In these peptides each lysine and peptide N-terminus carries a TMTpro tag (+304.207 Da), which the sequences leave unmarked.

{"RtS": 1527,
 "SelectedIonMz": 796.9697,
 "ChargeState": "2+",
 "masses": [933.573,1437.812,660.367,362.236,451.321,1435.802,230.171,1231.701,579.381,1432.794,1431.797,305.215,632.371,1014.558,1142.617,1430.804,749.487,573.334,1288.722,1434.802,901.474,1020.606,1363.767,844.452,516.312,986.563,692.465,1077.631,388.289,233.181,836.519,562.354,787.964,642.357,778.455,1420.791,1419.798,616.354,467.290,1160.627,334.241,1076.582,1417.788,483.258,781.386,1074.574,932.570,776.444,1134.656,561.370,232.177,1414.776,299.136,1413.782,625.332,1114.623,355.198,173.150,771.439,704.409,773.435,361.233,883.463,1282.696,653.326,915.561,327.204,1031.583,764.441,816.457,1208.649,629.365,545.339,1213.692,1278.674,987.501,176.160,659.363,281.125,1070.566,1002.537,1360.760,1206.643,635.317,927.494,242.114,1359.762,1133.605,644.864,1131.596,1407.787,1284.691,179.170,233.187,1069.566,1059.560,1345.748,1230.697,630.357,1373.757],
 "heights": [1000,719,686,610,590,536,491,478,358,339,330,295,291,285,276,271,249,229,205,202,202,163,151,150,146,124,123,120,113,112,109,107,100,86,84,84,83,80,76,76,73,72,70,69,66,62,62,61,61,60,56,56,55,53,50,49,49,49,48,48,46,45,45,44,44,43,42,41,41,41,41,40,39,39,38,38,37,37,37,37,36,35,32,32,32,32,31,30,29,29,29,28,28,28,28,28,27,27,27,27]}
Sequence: GPGGSPSGLQK
P(correct): 99%
Next best: none close
Modified residues: only the fixed ones
Molecular formula: C57[13C]14H119N15[15N]4O21
Theoretical neutral mass: 1591.9179 Da
Precursor error: +4.4 ppm
Bond coverage: 10 of 10
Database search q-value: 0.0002
From protein: Protein phosphatase 1 regulatory subunit 14A (Ppp1r14a, Q91VC7)
Location: 22-32
Matched peaks: {"y1": 451.321, "y2": 579.381, "y3": 692.465, "y4": 749.487, "y5": 836.519, "y6": 933.573, "y6++": 467.290, "y7": 1020.606, "y8": 1077.631, "y9": 1134.656, "y10": 1231.701, "y10++": 616.354, "b1": 362.236, "b3": 516.312, "b4": 573.334, "b5": 660.367, "b7": 844.452, "b8": 901.474, "b9": 1014.558, "b10": 1142.617, "y2-H2O": 561.370, "y2-NH3": 562.354, "y6-H2O": 915.561, "y10-H2O": 1213.692, "b5-H2O": 642.357, "b8-H2O": 883.463, "a1": 334.241, "a4": 545.339, "a5": 632.371, "a7": 816.457, "a9": 986.563, "a10": 1114.623, "p-H2O++": 787.964, "internal GSP": 242.114, "internal PGGS": 299.136, "internal PSGL": 355.198, "internal PSGLQ": 483.258, "whole tag": 305.215}

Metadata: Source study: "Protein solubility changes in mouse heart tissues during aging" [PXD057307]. Sampled organism(s): Mus musculus. Conditions of this sample: material: heart tissue; fraction: 40. Enzymatic digestion was performed using trypsin. MS instrument: Q Exactive HF | fragmentation: HCD.